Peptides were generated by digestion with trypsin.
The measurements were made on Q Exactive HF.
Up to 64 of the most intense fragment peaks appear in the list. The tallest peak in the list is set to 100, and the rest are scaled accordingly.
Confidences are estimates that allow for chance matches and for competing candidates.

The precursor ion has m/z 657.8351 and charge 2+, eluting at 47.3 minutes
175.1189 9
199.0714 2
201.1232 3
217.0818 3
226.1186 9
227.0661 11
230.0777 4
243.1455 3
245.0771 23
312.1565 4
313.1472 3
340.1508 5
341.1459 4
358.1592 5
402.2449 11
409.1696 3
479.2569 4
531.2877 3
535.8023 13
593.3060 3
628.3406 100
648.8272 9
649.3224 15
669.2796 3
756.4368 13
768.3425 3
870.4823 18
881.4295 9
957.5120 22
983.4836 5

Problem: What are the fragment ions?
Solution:
  175.1189 y(1)
  201.1232 int LS
  217.0818 a(2)
  227.0661 b(2)-H2O
  243.1455 int NK
  245.0771 b(2)
  340.1508 b(3)-H2O
  341.1459 int PEN
  358.1592 b(3)
  402.2449 y(3)
  479.2569 y(8)^2+
  531.2877 y(4)
  535.8023 y(9)^2+
  593.3060 y(10)^2+
  628.3406 y(5)
  648.8272 p-H2O^2+
  649.3224 p-NH3^2+
  756.4368 y(6)
  870.4823 y(7)
  957.5120 y(8)

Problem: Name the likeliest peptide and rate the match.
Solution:
1) EDLSNKPENIR (firm)

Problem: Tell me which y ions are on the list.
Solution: y1, y3, y4, y5, y6, y7, y8, y9 and y10.